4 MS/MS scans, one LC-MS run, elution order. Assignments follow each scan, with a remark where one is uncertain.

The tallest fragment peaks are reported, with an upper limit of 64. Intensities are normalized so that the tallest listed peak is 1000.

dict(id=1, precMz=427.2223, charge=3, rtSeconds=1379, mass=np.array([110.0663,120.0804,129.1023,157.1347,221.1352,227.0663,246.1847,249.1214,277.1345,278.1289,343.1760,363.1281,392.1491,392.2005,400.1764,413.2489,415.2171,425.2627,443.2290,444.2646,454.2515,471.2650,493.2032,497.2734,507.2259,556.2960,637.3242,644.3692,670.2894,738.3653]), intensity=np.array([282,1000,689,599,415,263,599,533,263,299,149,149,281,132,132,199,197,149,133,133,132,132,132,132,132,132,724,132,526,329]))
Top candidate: AGKGEVTFEDVK
Certainty: 85%
Next best: none of these 15%
Precursor error: -0.4 ppm | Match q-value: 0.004 | Protein match: Electrogenic aspartate/glutamate antiporter SLC25A13, mitochondrial (Slc25a13, Q9QXX4) | Location: 102-113
Matched peaks: 246.18 [y2] | 637.32 [y5] | 738.37 [y6] | 443.23 [b5] | 129.10 [y1-H2O] | 120.08 [b3-H2O²⁺]

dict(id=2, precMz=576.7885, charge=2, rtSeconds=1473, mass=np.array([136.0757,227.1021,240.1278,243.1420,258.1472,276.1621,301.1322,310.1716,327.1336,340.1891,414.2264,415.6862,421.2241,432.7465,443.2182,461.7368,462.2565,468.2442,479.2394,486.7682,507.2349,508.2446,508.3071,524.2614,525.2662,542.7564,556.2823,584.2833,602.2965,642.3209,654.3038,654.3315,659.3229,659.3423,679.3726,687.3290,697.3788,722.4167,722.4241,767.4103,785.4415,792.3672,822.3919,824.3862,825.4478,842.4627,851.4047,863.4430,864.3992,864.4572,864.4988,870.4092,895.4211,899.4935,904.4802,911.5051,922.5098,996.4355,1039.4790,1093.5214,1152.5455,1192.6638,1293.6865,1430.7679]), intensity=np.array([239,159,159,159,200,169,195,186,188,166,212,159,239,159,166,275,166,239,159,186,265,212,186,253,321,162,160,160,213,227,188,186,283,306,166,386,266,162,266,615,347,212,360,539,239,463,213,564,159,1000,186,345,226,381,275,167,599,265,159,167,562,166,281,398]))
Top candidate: LGSAGGSDYGLR
Certainty: 50%
Next best: none of these 50%
Matched peaks: 824.39 [y8] | 895.42 [y9] | 1039.48 [y11] | 258.15 [b3] | 443.22 [b6] | 136.08 [Y immonium]

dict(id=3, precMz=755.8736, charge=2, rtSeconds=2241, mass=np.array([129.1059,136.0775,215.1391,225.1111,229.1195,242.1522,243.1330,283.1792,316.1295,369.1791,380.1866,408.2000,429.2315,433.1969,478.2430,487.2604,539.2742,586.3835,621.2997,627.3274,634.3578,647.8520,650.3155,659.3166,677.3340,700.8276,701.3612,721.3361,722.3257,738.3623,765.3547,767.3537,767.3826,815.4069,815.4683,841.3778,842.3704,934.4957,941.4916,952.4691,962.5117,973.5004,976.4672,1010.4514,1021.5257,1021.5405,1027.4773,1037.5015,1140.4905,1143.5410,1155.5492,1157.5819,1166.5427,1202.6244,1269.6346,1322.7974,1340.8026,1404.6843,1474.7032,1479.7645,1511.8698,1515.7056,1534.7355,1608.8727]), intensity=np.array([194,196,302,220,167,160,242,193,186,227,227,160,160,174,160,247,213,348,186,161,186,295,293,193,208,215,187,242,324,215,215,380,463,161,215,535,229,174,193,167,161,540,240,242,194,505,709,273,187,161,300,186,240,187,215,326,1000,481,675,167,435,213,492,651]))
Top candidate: EILQSVYEC[Carbamidomethyl]IEK
Certainty: 45%
Next best: none of these 55%
Matched peaks: 841.38 [y6] | 1027.48 [y8] | 1155.55 [y9] | 243.13 [b2] | 1010.45 [y8-NH3] | 215.14 [a2] | 136.08 [Y immonium]

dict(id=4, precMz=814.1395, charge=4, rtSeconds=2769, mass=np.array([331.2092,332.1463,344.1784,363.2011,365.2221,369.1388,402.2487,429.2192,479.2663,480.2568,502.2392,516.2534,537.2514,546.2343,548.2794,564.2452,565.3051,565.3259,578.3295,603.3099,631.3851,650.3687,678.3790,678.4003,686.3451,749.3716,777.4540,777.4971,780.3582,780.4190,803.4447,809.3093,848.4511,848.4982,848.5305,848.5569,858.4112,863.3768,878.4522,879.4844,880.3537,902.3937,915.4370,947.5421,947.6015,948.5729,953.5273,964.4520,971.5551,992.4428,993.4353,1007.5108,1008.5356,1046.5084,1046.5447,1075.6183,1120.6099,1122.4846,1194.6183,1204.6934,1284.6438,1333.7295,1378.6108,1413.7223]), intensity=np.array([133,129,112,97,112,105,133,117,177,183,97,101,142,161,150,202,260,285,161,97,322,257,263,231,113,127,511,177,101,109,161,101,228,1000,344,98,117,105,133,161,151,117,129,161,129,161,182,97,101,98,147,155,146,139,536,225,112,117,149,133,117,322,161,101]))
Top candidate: unknown

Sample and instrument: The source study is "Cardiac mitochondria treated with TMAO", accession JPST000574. In terms of species, the sample is from Mus musculus. Cleavage enzyme: trypsin. Tandem mass spectra were obtained on TripleTOF 5600.